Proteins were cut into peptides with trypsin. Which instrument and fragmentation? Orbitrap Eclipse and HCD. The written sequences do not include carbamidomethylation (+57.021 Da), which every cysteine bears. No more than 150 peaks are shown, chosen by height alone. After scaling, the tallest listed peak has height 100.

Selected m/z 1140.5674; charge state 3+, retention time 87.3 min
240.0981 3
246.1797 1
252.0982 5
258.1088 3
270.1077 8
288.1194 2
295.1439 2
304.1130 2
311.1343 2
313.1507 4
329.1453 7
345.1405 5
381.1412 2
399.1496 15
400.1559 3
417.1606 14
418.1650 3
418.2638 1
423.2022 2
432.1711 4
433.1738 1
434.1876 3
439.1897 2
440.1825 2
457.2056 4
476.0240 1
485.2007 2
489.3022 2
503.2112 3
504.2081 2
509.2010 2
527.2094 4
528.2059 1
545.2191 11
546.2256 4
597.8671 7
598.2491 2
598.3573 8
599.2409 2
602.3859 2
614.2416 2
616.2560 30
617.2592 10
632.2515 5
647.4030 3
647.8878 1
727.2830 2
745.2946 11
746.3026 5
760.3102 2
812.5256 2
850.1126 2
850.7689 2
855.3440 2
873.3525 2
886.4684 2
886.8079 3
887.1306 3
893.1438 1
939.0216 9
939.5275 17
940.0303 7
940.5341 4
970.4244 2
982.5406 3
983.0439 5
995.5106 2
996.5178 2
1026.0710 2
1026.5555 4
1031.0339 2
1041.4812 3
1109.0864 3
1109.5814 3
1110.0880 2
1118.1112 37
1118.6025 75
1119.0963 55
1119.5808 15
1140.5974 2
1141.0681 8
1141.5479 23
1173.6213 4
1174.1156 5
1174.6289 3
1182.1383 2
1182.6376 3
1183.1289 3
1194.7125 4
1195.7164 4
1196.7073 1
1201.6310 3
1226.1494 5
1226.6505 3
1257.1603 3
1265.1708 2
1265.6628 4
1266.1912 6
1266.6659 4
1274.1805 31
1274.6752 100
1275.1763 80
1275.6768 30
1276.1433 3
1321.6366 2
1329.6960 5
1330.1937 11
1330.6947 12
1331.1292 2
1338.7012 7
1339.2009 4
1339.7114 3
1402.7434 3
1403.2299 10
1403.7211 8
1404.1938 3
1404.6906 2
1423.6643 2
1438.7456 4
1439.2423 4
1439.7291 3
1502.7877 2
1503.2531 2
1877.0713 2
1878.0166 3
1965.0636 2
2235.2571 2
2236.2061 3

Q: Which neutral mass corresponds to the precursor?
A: M = (m/z − 1.00728) × 3 = 3418.680 Da.

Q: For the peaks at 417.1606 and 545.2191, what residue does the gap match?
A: The distance between the peaks is 128.0585, which fits the residue mass of glutamine (Q), 128.0586.

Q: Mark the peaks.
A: 246.1797 [y2+], 270.1077 [b3-H2O+], 288.1194 [b3+], 304.1130 [internal SSE], 311.1343 [internal EQA-H2O], 313.1507 [internal QPS], 329.1453 [internal EQA], 345.1405 [internal SEQ], 399.1496 [b4-H2O+], 400.1559 [b4-H2O+ isotope], 417.1606 [b4+], 418.1650 [b4+ isotope], 418.2638 [y4+], 432.1711 [internal SSEQ], 433.1738 [internal SSEQ isotope], 457.2056 [internal QAEQ], 485.2007 [internal PGSEN], 489.3022 [y5+], 527.2094 [b5-H2O+], 545.2191 [b5+], 546.2256 [b5+ isotope], 597.8671 [y11++], 598.2491 [b6-H2O+], 599.2409 [b6-NH3+], 602.3859 [y6+], 616.2560 [b6+], 617.2592 [b6+ isotope], 647.4030 [y12++], 727.2830 [b7-H2O+], 745.2946 [b7+], 746.3026 [b7+ isotope], 812.5256 [y8+], 855.3440 [b8-H2O+], 873.3525 [b8+], 939.0216 [y18++], 939.5275 [y18++ isotope], 940.0303 [y18++ 2nd isotope], 940.5341 [y18++ 3rd isotope], 970.4244 [b9+], 982.5406 [y19++], 983.0439 [y19++ isotope], 1026.0710 [y20++], 1109.0864 [y22-H2O++], 1109.5814 [y22-H2O++ isotope], 1110.0880 [y22-H2O++ 2nd isotope], 1118.1112 [y22++], 1173.6213 [y23-NH3++], 1174.1156 [y23-NH3++ isotope], 1182.1383 [y23++], 1182.6376 [y23++ isotope], 1183.1289 [y23++ 2nd isotope], 1194.7125 [y11+], 1195.7164 [y11+ isotope], 1265.1708 [y25-H2O++], 1265.6628 [y25-NH3++], 1274.1805 [y25++], 1329.6960 [y26-NH3++], 1330.1937 [y26-NH3++ isotope], 1330.6947 [y26-NH3++ 2nd isotope], 1402.7434 [y27++], 1877.0713 [y18+]

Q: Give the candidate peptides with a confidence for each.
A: (ac)-ASSEQAEQPSQPSSSPGSENVVPREPLIATAVK
Conf.: 0.99

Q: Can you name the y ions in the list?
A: y2, y4, y5, y6, y8, y11, y12, y18, y19, y20, y22, y23, y25 and y27.